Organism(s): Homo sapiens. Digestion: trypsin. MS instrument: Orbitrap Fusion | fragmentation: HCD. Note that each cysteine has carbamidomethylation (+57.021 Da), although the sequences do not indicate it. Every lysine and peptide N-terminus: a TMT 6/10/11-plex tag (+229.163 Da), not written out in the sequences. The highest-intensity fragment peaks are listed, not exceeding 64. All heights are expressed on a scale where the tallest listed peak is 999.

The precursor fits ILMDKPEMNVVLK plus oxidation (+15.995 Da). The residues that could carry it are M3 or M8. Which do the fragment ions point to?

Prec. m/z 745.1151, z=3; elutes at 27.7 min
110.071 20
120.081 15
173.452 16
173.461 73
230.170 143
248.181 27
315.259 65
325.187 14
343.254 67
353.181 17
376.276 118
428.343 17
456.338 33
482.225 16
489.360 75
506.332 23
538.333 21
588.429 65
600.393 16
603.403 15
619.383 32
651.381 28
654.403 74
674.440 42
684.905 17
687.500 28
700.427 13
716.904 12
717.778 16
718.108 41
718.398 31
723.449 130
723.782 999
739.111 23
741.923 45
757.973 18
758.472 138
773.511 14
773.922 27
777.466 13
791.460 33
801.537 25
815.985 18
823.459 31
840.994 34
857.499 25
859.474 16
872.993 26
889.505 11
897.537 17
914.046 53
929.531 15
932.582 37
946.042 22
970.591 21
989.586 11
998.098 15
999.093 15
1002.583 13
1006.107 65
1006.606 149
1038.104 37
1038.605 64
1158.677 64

Modified at M3: ILM(+15.99)DKPEMNVVLK. The assignment to M3 agrees with y9²⁺ at 758.472, y6 at 932.582 and y8 at 1158.677, while the assignment to M8 does not.

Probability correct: 0.99
Identified fragments: whole tag (230.17); a1 (315.26); b1 (343.25); y1 (376.28); a2 (428.34); b2 (456.34); y2 (489.36); b5²⁺ (538.33); y3 (588.43); b7²⁺ (651.38); b4-CH4SO (654.40); y4 (687.50); b8²⁺ (716.90); b4 (718.40); precursor-CH4SO³⁺ (723.78); precursor-H2O³⁺ (739.11); y9²⁺ (758.47); b9²⁺ (773.92); y5 (801.54); y10²⁺ (815.99); b10²⁺ (823.46); y11-CH4SO²⁺ (857.50); b11²⁺ (872.99); y11²⁺ (889.51); y12-CH4SO²⁺ (914.05); b12²⁺ (929.53); y6 (932.58); y12²⁺ (946.04); y8 (1158.68)